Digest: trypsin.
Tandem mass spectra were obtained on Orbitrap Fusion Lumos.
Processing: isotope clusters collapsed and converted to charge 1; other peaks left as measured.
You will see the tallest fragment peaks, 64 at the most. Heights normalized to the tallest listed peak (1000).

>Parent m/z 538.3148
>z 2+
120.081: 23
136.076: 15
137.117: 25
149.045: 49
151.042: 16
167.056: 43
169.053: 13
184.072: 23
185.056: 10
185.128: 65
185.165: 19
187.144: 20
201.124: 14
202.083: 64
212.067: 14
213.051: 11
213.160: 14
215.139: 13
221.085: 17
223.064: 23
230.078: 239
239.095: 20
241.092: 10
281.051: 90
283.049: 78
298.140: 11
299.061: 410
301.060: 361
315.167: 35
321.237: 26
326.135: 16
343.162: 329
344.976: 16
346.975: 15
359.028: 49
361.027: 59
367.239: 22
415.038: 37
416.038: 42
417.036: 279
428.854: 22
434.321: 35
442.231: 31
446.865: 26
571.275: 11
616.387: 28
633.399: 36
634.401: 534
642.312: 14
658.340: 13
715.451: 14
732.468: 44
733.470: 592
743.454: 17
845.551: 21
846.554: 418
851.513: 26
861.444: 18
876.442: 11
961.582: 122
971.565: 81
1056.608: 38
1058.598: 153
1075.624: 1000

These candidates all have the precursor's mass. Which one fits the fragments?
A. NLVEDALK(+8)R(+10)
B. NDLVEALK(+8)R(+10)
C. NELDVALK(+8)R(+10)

The answer is B. Matched b and y ions by option: 6 for A, 13 for B and 6 for C.

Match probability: 0.99
Fragment ions:
| m/z | ion |
|---|---|
| 185.128 | y1 |
| 185.165 | internal LV-CO |
| 202.083 | a2 |
| 212.067 | b2-H2O |
| 213.051 | b2-NH3 |
| 213.160 | internal LV |
| 230.078 | b2 |
| 315.167 | a3 |
| 321.237 | y2 |
| 326.135 | b3-NH3 |
| 343.162 | b3 |
| 367.239 | y6²⁺ |
| 434.321 | y3 |
| 442.231 | b4 |
| 571.275 | b5 |
| 616.387 | y5-H2O |
| 634.401 | y5 |
| 642.312 | b6 |
| 733.470 | y6 |
| 846.554 | y7 |
| 961.582 | y8 |
| 1075.624 | precursor |